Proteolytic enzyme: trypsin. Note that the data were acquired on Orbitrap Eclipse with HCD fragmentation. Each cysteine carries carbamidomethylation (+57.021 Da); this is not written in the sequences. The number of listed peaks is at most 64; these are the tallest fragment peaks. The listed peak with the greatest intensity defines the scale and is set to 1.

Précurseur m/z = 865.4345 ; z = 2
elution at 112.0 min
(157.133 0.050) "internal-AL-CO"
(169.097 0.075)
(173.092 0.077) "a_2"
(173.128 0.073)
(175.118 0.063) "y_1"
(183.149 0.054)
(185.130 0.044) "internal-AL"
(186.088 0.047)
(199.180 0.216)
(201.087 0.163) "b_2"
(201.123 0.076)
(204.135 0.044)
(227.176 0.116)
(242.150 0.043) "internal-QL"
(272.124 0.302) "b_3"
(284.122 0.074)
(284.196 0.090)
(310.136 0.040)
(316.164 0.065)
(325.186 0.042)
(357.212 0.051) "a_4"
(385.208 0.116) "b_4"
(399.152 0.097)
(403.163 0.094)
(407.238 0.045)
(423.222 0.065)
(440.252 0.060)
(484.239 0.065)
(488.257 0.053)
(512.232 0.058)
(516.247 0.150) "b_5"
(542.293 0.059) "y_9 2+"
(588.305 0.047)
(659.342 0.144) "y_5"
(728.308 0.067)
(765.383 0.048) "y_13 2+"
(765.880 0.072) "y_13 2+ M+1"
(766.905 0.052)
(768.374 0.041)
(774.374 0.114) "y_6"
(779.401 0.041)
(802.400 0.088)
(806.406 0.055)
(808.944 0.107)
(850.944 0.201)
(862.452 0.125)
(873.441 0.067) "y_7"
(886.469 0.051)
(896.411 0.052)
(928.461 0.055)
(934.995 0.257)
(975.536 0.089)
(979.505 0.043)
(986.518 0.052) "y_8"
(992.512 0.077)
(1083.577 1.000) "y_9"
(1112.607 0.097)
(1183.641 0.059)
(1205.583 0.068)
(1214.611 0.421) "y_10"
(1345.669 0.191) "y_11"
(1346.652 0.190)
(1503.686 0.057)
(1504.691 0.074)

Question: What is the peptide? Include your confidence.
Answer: AEALMMPLVDQLENR (99%)

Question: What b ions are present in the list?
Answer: b2, b3, b4 and b5.

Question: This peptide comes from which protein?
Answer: HEAT repeat-containing protein 1 (Heatr1, A0A8C2MP98), residues 2015 to 2029; number of other genes with the same peptide: 1.

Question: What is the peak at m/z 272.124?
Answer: The peak at m/z 272.124 comes from b_3, that is, the first 3 residues (AEA), charge 1+.

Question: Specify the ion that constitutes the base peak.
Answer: Ion y_9 is the peak at m/z 1083.577: the last 9 residues (PLVDQLENR), charge 1+.